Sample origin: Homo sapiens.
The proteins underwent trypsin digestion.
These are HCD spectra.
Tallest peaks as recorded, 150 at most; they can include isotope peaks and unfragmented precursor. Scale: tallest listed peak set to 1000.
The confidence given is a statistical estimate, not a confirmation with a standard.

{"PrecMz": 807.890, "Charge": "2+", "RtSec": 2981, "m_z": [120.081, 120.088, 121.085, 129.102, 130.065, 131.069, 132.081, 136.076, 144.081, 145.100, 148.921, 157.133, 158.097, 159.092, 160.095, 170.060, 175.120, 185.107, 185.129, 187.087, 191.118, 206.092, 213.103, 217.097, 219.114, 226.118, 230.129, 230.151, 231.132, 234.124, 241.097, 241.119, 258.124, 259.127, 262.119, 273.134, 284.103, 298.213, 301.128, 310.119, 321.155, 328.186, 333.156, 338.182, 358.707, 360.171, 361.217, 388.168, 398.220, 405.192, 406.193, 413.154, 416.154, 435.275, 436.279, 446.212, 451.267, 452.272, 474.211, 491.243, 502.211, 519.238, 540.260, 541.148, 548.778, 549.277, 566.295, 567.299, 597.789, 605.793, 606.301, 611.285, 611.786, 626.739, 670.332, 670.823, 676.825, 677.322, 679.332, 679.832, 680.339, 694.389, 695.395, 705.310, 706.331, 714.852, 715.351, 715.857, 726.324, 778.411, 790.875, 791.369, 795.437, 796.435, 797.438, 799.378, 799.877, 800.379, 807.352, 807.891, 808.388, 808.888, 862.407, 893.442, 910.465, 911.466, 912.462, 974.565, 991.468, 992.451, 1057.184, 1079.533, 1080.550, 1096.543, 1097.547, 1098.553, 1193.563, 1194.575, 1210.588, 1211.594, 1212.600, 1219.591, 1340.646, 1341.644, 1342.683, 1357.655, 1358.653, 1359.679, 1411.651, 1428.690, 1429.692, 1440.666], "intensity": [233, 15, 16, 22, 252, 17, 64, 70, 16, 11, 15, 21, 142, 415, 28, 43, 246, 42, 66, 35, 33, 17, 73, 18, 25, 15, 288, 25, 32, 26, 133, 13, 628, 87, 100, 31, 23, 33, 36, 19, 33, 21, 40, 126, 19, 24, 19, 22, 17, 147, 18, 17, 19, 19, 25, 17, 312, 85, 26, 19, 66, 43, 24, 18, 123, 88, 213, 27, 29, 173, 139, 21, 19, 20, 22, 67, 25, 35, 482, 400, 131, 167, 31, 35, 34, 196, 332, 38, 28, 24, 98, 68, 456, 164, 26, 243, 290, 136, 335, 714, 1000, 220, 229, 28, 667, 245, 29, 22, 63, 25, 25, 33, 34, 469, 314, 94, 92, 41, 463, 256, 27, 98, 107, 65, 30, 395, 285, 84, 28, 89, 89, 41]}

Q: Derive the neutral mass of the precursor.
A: The m/z less the proton mass (1.00728), all multiplied by 2, is 1613.765 Da.

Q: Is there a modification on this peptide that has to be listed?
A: None to report.

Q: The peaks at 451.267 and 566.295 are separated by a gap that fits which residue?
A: Here the gap is 115.028, a match for aspartate (D) with its residue mass of 115.027.

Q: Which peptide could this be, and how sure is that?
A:
  WAFNWDTKDIYR (0.99)

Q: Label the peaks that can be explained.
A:
- imm(F), 120.081
- imm(F) isotope, 121.085
- imm(Y), 136.076
- imm(W), 159.092
- imm(W) isotope, 160.095
- y1, 175.120
- internal AF-CO, 191.118
- internal AF, 219.114
- a2, 230.129
- internal TK, 230.151
- a2 isotope, 231.132
- internal FN-CO, 234.124
- b2, 258.124
- b2 isotope, 259.127
- internal FN, 262.119
- internal NW-CO, 273.134
- internal NW, 301.128
- y2-NH3, 321.155
- internal AFN, 333.156
- y2, 338.182
- y6 2+, 398.220
- b3, 405.192
- b3 isotope, 406.193
- internal NWD, 416.154
- y3, 451.267
- y3 isotope, 452.272
- a4, 491.243
- b4-NH3, 502.211
- b4, 519.238
- y8-NH3 2+, 540.260
- y8 2+, 548.778
- y8 2+ isotope, 549.277
- y4, 566.295
- y4 isotope, 567.299
- y9 2+, 605.793
- y10-H2O 2+, 670.332
- y10-NH3 2+, 670.823
- a5, 677.322
- y10 2+, 679.332
- y10 2+ isotope, 679.832
- y10 2+ 2nd isotope, 680.339
- y5, 694.389
- y5 isotope, 695.395
- b5, 705.310
- y11-NH3 2+, 706.331
- y11 2+, 714.852
- y11 2+ isotope, 715.351
- y11 2+ 2nd isotope, 715.857
- y6-NH3, 778.411
- y6, 795.437
- y6 isotope, 796.435
- y6 2nd isotope, 797.438
- precursor-NH3 2+, 799.378
- precursor-NH3 2+ isotope, 799.877
- precursor-NH3 2+ 2nd isotope, 800.379
- precursor 2+, 807.891
- precursor 2+ isotope, 808.388
- precursor 2+ 2nd isotope, 808.888
- y7-NH3, 893.442
- y7, 910.465
- y7 isotope, 911.466
- y7 2nd isotope, 912.462
- y8, 1096.543
- y8 isotope, 1097.547
- y8 2nd isotope, 1098.553
- y9-NH3, 1193.563
- y9-NH3 isotope, 1194.575
- y9, 1210.588
- y9 isotope, 1211.594
- y9 2nd isotope, 1212.600
- y10, 1357.655
- y10 isotope, 1358.653
- y11, 1428.690
- y11 isotope, 1429.692
- b11, 1440.666

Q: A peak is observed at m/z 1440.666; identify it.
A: Identity of m/z 1440.666: b11 - the first 11 residues (WAFNWDTKDIY), charge 1+.

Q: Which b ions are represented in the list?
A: b2, b3, b4, b5 and b11.